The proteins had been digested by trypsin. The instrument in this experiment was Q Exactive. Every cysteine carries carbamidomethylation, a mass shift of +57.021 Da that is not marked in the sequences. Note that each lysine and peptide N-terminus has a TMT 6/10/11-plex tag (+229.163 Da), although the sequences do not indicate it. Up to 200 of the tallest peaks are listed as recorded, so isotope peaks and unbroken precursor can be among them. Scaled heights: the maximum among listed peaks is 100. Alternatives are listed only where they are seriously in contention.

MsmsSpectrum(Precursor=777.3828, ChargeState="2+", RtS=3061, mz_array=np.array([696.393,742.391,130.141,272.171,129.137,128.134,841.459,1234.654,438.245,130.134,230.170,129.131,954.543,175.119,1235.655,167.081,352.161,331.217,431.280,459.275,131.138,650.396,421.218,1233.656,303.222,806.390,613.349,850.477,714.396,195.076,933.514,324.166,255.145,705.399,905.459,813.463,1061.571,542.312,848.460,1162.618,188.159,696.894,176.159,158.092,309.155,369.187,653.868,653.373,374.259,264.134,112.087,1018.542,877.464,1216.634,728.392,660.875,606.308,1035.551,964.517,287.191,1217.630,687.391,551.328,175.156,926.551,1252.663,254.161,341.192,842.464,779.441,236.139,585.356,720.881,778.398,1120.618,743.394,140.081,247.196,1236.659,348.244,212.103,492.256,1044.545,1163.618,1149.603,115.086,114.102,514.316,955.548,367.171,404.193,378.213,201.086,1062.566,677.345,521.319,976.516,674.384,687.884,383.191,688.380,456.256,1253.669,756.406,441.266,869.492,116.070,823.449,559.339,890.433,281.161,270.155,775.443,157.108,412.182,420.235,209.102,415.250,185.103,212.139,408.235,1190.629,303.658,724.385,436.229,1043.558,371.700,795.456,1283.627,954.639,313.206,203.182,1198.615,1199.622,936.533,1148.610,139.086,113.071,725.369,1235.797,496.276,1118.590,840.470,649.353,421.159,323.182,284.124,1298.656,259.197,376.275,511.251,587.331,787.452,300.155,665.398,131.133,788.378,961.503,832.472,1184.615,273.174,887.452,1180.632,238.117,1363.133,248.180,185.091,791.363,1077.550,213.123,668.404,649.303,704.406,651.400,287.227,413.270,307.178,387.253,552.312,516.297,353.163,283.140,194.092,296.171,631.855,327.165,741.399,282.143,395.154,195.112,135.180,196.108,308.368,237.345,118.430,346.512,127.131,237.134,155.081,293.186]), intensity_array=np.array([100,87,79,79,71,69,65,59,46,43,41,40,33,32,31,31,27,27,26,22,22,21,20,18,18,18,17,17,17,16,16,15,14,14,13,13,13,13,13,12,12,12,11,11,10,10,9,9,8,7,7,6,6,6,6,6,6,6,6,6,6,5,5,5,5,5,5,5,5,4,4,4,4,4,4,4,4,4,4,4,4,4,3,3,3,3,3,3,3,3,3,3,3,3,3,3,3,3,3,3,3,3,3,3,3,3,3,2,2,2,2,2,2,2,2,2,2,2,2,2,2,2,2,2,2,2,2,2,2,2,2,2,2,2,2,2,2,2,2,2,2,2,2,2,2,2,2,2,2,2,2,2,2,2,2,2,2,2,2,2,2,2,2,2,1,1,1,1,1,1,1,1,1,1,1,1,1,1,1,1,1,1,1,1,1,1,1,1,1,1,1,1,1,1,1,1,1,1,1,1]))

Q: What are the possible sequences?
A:
1. TQM(ox)AEVLPS(ph)PR (confident)

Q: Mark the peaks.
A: y1 = 175.119, y2 = 272.171, y5 = 649.303, b1 = 331.217, b2 = 459.275, b3 = 606.308, b4 = 677.345, b5 = 806.390, b6 = 905.459, b7 = 1018.542, y1-H2O = 157.108, y1-NH3 = 158.092, y2-H2O = 254.161, y2-NH3 = 255.145, y3-H3PO4 = 341.192, y3-H2O = 421.159, y4-H3PO4 = 438.245, y5-H3PO4 = 551.328, y6-H3PO4 = 650.396, y7-H3PO4 = 779.441, y8-H3PO4 = 850.477, b2-H2O = 441.266, b3-CH4SO = 542.312, b4-CH4SO = 613.349, b5-CH4SO = 742.391, b5-H2O = 788.378, b6-CH4SO = 841.459, b6-H2O = 887.452, b7-CH4SO = 954.543, b9-H3PO4 = 1184.615, a1 = 303.222, a2 = 431.280, a4 = 649.353, a5 = 778.398, a6 = 877.464, precursor-H3PO4^2+ = 728.392, internal AEV-H2O = 282.143, internal AEV = 300.155, Imm-R-NH3 = 112.087, whole tag = 230.170, tag reporter = 127.131, tag reporter = 128.134, tag reporter = 129.131, tag reporter = 129.137, tag reporter = 130.134, tag reporter = 130.141, tag reporter = 131.133, tag reporter = 131.138, y2 M+1 = 273.174, y6-H3PO4 M+1 = 651.400, b5-CH4SO M+1 = 743.394, b6-CH4SO M+1 = 842.464, b7-CH4SO M+1 = 955.548

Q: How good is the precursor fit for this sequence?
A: The calculated m/z is 777.3834, so the error is -0.8 ppm.

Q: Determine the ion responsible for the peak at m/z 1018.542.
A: The signal at m/z 1018.542 is annotated b7: the first 7 residues (TQMAEVL), charge 1+.

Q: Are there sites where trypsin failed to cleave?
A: The peptide contains none.

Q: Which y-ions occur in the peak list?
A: y1, y2 and y5.